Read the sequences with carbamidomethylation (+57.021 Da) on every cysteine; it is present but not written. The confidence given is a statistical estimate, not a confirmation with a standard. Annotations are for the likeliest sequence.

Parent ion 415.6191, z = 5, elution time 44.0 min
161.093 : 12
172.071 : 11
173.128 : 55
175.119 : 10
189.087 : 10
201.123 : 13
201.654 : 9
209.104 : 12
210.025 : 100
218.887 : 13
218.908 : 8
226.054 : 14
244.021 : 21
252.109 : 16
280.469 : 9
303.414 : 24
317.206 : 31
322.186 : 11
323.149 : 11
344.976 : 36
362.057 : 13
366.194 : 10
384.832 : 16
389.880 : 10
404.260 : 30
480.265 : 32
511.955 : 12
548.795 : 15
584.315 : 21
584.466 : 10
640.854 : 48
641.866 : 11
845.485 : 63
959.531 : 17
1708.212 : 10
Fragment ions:
y1 175.119
y3 404.260
y5^2 317.206
y7 845.485
y8 959.531
y8^2 480.265
y9^2 548.795
y9^3 366.194
y10^2 584.315
y10^3 389.880
y11^2 640.854
b2 189.087
a2 161.093
int(GN) 172.071
int(TV-CO) 173.128
int(TV) 201.123
int(AH) 209.104
int(HN) 252.109
int(IAH) 322.186
Top hit: TSGNYATVIAHNPDTKKTR (confidence 99%)
Intensity explained: 58%
Cleavages seen: 9 of 18
Protein match: Large ribosomal subunit protein uL2 (Dvir\GJ12374, B4LDV0)
Residues: 129-147
Order not shown by the fragments: T1-S2, G3-V8, P13-D14, T15-K16, K17-T18

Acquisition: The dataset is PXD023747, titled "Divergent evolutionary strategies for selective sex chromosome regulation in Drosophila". Sample from Drosophila virilis. Recorded for this sample: treatment: FLAG-only control pull-down; extract: anti-FLAG affinity purification, on-bead tryptic digest. Enzyme used for proteolysis: trypsin. Fragmentation by HCD; spectra measured on Q Exactive HF.